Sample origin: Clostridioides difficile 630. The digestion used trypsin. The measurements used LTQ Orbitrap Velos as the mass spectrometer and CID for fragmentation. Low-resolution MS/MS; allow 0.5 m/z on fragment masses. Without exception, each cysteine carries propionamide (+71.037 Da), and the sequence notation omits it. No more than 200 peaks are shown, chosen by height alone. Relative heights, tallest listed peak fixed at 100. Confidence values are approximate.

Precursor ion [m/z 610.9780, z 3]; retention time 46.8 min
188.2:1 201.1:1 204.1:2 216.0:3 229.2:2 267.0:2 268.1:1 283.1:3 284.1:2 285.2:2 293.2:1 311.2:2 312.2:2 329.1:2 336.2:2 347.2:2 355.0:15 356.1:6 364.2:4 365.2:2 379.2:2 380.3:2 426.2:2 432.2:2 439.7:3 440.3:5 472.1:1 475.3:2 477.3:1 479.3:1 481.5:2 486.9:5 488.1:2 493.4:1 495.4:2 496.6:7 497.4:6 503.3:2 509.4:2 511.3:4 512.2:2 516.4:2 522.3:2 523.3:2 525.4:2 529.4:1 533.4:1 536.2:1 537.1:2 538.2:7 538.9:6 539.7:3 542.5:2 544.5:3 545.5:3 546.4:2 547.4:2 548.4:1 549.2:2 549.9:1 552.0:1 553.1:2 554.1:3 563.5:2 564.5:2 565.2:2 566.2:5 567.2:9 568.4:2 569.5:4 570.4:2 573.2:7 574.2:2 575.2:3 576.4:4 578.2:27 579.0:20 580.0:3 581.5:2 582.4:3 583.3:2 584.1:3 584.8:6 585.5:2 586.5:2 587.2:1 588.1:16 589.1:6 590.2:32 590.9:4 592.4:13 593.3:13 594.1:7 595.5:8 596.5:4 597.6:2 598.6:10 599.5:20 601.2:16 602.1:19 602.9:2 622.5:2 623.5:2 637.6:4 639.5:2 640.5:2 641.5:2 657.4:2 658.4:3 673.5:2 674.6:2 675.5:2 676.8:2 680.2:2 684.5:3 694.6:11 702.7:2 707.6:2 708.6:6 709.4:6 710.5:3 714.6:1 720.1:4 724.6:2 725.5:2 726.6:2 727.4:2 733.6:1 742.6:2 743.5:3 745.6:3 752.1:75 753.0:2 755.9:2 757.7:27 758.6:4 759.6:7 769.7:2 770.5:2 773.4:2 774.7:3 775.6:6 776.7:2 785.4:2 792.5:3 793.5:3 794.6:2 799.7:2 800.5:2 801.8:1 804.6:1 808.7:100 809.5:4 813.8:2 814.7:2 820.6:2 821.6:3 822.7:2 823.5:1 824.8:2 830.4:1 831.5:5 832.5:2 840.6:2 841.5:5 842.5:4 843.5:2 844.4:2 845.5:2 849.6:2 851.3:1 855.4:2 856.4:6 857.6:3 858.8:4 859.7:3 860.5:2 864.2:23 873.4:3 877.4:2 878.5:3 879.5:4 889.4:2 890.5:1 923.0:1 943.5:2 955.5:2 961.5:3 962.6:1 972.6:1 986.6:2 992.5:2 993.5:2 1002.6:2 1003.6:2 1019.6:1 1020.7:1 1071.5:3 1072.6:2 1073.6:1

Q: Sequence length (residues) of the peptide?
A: It has 16 residues.

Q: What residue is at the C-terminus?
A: K, lysine.

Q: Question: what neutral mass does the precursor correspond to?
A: It is 1829.912 Da, since (m/z − 1.00728) × 3 gives that value.

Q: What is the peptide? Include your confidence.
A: NTLDNVSDNVNEQLKK
Probability: 0.98
Also possible: none

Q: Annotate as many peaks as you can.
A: y4 (516.4); y10(2+) (588.1); y12(2+) (694.6); y13(2+) (752.1); y14(2+) (808.7); b2 (216.0); b6 (657.4)

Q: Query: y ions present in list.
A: y4, y10, y12, y13 and y14.